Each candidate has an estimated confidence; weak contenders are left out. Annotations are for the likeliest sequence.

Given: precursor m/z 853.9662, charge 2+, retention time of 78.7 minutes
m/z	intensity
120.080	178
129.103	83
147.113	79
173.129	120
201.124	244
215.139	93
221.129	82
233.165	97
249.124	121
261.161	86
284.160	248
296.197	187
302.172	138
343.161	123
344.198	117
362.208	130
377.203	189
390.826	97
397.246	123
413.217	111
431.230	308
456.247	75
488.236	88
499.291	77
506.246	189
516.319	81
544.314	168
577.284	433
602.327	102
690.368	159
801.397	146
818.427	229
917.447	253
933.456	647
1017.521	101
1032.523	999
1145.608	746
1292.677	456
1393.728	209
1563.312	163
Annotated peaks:
* 147.113 = y1 +K
* 377.203 = y3 +TE
* 506.246 = y4 +E
* 577.284 = y5 +A
* 690.368 = y6 +I
* 818.427 = y7 +Q
* 933.456 = y8 +D
* 1032.523 = y9 +V
* 1145.608 = y10 +I
* 1292.677 = y11 +F
* 1393.728 = y12 +T
* 201.124 = b2 +IS
* 129.103 = y1-H2O
* 488.236 = y4-H2O
* 801.397 = y7-NH3
* 296.197 = b3-H2O
* 397.246 = b4-H2O
* 544.314 = b5-H2O
* 173.129 = a2
* 215.139 = internal LT
* 221.129 = internal TF-CO
* 233.165 = internal FI-CO
* 249.124 = internal TF
* 261.161 = internal FI
* 284.160 = internal SLT-H2O
* 302.172 = internal SLT
* 343.161 = internal VDQ
* 344.198 = internal LTF-H2O
* 362.208 = internal LTF
* 456.247 = internal IVDQ
* 120.080 = imm. F
Candidate: ISLTFIVDQIAETEK (99%)
Calculated mass: 1705.9138 Da; Precursor mass error: +2.4 ppm; Bond coverage: 12 of 14; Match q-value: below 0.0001; Measured neutral mass: 1705.918 Da

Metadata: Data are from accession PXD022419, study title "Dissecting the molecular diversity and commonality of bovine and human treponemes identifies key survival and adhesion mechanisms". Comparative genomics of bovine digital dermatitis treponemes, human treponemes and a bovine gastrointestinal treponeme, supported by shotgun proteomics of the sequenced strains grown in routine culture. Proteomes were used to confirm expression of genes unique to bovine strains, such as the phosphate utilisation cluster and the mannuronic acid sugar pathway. The digestion used trypsin. For these measurements the instrument was Q Exactive.